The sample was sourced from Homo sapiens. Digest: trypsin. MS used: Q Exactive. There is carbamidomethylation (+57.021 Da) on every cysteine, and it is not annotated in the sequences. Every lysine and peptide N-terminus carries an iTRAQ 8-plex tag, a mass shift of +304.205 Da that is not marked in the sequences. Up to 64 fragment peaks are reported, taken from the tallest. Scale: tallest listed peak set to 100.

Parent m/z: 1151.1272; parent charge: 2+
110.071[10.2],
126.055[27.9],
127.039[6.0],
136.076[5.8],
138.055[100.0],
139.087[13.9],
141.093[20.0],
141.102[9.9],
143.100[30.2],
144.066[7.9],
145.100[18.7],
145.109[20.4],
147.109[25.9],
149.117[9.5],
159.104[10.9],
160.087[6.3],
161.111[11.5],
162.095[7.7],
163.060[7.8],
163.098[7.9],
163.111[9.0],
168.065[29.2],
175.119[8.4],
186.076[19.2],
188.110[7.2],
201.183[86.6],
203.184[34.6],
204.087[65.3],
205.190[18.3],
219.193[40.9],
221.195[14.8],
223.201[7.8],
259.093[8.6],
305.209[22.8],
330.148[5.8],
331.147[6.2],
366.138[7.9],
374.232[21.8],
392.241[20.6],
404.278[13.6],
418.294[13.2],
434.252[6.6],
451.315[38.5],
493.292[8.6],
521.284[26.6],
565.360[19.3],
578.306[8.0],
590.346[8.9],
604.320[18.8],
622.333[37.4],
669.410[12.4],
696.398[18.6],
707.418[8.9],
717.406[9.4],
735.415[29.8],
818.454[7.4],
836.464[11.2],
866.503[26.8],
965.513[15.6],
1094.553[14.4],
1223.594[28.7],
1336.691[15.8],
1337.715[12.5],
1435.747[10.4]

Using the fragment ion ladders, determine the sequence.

The precursor ion (m/z 1151.1272, charge 2+) has a neutral mass of 2300.240 Da.

y ions in order from the C-terminus, measured from water plus a proton (19.018):
y1 451.315: +432.297 = K(+304.21)
y2 565.360: +114.045 = N
y3 696.398: +131.038 = M
y5 866.503: +170.105 = a gap that may be A + V, or G + L/I (this step gives no order)
Last y ion to MH+: 1434.74 = a gap that this step does not resolve

b ladder, starting at 1.007 for a proton, read from the N-terminus:
b1 392.241: +391.234 = S with the terminal +304.21
b2 521.284: +129.043 = E
b3 622.333: +101.049 = T
b4 735.415: +113.082 = L/I
b5 836.464: +101.049 = T
b6 965.513: +129.049 = E
b7 1094.553: +129.040 = E
b8 1223.594: +129.041 = E
b9 1336.691: +113.097 = L/I
b10 1435.747: +99.056 = V

From these steps alone: SETLTEEELV[gap 170.105]MNK. Read L as L or I.

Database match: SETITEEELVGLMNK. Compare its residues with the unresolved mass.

Gap 170.105 -> GL (170.106)
The whole peptide comes to 2300.239 Da, against 2300.240 measured.

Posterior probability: 99%
Matched peaks: y1+ (451.315) | y2+ (565.360) | y3+ (696.398) | y5+ (866.503) | b1+ (392.241) | b2+ (521.284) | b3+ (622.333) | b4+ (735.415) | b5+ (836.464) | b6+ (965.513) | b7+ (1094.553) | b8+ (1223.594) | b9+ (1336.691) | b10+ (1435.747) | b3-H2O+ (604.320) | b4-H2O+ (717.406) | b5-H2O+ (818.454) | a2+ (493.292) | a4+ (707.418) | cleaved tag (305.209)